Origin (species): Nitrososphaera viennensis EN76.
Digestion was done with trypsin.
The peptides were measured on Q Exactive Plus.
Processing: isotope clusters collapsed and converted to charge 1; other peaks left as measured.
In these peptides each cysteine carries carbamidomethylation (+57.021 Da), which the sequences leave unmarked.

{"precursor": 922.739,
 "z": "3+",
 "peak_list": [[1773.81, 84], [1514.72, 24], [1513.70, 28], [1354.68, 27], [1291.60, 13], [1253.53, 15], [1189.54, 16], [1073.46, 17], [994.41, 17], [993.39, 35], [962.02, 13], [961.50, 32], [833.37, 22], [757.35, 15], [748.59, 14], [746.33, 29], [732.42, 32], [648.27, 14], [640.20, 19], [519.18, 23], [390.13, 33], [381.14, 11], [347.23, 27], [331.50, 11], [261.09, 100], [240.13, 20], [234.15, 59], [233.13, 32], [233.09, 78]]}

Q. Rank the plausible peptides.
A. MEEEKVSCPYCGSTFNDKEQLSK
Reliability: secure

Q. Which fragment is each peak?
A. 261.09 b2; 1773.81 y15; 233.09 a2; 234.15 y2; 993.39 b8; 390.13 b3; 732.42 y6; 961.50 y8; 746.33 b6; 1513.70 y13; 347.23 y3; 519.18 b4; 833.37 b7; 1253.53 b10; 757.35 y13++

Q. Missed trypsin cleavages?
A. The sequence shows 2: after K5 and K18.